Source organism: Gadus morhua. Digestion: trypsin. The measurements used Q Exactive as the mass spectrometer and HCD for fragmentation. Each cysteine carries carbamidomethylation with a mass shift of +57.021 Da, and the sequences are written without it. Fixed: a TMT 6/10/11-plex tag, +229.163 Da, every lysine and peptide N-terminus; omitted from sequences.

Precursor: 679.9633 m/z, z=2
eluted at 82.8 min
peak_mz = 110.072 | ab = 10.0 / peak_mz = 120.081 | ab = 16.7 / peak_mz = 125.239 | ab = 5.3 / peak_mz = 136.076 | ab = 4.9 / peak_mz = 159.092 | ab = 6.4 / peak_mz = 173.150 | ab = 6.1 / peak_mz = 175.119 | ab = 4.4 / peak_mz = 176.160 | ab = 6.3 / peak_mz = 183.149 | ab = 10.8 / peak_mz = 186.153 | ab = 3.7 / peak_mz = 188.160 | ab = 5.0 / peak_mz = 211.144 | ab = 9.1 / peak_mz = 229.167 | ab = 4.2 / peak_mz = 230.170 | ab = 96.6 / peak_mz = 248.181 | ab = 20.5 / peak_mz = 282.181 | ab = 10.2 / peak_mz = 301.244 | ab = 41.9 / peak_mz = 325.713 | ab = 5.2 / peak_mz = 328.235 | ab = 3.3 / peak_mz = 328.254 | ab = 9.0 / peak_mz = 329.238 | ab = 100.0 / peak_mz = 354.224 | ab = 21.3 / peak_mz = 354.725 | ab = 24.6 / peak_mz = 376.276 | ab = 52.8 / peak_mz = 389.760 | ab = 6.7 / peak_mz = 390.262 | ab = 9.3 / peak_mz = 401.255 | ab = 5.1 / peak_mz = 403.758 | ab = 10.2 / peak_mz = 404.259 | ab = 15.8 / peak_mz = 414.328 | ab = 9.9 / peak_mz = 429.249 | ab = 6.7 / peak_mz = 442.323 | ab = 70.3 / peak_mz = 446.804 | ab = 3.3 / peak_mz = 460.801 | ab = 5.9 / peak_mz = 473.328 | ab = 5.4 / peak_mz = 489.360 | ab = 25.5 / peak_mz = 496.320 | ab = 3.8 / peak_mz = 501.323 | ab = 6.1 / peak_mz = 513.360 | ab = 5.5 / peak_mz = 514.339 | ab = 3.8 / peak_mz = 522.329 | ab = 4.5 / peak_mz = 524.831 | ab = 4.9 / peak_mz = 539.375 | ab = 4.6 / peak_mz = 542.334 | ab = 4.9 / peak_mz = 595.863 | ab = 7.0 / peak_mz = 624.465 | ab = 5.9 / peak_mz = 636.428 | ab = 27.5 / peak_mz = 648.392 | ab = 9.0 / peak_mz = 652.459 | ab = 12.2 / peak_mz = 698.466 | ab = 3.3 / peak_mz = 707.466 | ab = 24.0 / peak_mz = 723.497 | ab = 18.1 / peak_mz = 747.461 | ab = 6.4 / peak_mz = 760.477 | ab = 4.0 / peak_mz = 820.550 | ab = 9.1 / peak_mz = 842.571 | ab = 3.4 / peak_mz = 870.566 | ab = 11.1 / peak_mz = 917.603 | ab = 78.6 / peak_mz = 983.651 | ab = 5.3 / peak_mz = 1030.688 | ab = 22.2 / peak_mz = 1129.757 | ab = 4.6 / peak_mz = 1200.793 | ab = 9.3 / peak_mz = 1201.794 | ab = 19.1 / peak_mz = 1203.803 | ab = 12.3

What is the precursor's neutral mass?
Result 1357.912 Da; calc: (m/z − 1.00728) × 2.

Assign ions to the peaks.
{"376.276": "y1 +K", "489.360": "y2 +L", "636.428": "y3 +F", "707.466": "y4 +A", "820.550": "y5 +L", "917.603": "y6 +P", "1030.688": "y7 +L", "329.238": "b1 +V", "442.323": "b2 +L", "539.375": "b3 +P", "652.459": "b4 +L", "723.497": "b5 +A", "870.566": "b6 +F", "983.651": "b7 +L", "301.244": "a1", "414.328": "a2", "624.465": "a4", "842.571": "a6", "183.149": "LP-CO internal", "211.144": "LP internal", "282.181": "PLA internal", "429.249": "PLAF internal", "542.334": "PLAFL internal", "120.081": "immonium F", "230.170": "whole tag"}

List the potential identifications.
VLPLAFLK
Est. probability: 99%
Close rivals: none in contention

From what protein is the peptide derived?
Threonine aldolase 1 (A0A8C5CVA8), residues 197 to 204; the same sequence is also encoded elsewhere (other genes: 1).